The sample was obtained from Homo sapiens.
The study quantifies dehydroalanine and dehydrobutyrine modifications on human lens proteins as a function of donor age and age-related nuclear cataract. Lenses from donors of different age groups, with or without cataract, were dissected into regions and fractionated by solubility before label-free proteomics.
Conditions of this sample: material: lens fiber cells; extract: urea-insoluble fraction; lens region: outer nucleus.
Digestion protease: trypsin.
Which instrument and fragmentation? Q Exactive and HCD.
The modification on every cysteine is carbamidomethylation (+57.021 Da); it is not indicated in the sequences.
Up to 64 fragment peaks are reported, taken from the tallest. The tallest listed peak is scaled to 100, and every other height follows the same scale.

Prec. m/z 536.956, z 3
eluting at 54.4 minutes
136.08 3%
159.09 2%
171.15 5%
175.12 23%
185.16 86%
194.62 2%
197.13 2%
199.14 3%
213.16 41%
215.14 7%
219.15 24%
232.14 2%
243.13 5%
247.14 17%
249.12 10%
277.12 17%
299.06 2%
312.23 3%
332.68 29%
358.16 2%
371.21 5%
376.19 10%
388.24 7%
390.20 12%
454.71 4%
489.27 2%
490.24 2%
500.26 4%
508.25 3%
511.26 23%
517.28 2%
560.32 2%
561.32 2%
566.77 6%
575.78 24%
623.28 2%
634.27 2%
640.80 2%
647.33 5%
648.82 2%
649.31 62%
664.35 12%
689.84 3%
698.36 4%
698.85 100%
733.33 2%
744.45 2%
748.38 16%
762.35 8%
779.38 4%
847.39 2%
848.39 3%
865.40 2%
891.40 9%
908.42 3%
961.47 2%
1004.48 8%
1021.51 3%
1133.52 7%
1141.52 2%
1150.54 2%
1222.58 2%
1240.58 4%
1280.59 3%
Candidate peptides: {"LVVFELEN[+0.9840]FQ[+0.9840]GRR": "very high, 99%"}
Modified residues: deamidation on N8 and deamidation on Q10; Monoisotopic mass: 1607.8308 Da; Share of listed intensity explained: 93%; Bond coverage: 11 of 12; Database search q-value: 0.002; From protein: Beta-crystallin B1 (CRYBB1, P53674); Taxon: Homo sapiens; Measured neutral mass: 1607.846 Da; Order not fixed by the main ion series: G11-R12
Matched peaks: y1 (175.12) | y3 (388.24) | y3++ (194.62) | y4 (517.28) | y5 (664.35) | y5++ (332.68) | y6 (779.38) | y6++ (390.20) | y7 (908.42) | y7++ (454.71) | y8 (1021.51) | y8++ (511.26) | y9 (1150.54) | y9++ (575.78) | y10++ (649.31) | y11++ (698.85) | y12++ (748.38) | b2 (213.16) | b3 (312.23) | y3-NH3 (371.21) | y4-NH3 (500.26) | y5-NH3 (647.33) | y6-NH3 (762.35) | y7-NH3 (891.40) | y8-NH3 (1004.48) | y9-NH3 (1133.52) | y9-H2O++ (566.77) | y10-NH3 (1280.59) | y10-NH3++ (640.80) | y11-H2O++ (689.84) | a2 (185.16) | VV-CO internal (171.15) | VV internal (199.14) | EL-CO internal (215.14) | VF-CO internal (219.15) | EL internal (243.13) | VF internal (247.14) | FE-CO internal (249.12) | FE internal (277.12) | LEN[+0.9840] internal (358.16) | VFE internal (376.19) | VFEL internal (489.27) | FQ[+0.9840]GR internal (490.24)